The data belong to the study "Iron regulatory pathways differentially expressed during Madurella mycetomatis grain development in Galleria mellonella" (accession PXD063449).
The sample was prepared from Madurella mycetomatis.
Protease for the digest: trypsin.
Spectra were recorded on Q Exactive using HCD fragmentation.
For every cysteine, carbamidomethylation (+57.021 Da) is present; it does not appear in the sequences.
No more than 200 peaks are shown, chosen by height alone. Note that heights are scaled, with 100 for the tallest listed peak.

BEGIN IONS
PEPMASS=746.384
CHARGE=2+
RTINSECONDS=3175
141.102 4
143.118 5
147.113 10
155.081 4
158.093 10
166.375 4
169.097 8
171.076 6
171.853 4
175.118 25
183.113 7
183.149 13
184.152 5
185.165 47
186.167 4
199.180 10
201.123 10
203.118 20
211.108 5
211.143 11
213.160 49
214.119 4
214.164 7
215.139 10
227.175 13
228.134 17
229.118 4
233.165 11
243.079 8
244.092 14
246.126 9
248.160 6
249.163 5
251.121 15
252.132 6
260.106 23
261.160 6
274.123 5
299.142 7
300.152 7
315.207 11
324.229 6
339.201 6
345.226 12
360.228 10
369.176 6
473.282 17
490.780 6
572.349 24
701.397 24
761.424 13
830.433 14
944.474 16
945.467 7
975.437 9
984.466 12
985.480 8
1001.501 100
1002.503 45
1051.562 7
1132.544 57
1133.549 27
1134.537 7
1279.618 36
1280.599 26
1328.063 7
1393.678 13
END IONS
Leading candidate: VLFMGNEEVQGIR
Conf.: 99%
Could also be: none in contention
Mods: none; Intensity explained: 63%; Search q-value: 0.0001; Precursor neutral mass: 1490.753 Da
Assigned peaks: 1001.501 y9, 1132.544 y10, 213.160 b2, 185.165 a2, 1002.503 y9 iso1, 1279.618 y11, 1133.549 y10 iso1, 175.118 y1, 701.397 y6, 572.349 y5, 228.134 internal VQ, 473.282 y4, 944.474 y8, 830.433 y7, 244.092 internal NE, 984.466 y9-17, 345.226 y3, 233.165 internal LF-28, 360.228 b3, 201.123 internal EV-28, 158.093 y1-17, 214.164 b2 iso1, 261.160 internal LF, 211.108 internal EV-18, 229.118 internal EV, 186.167 a2 iso1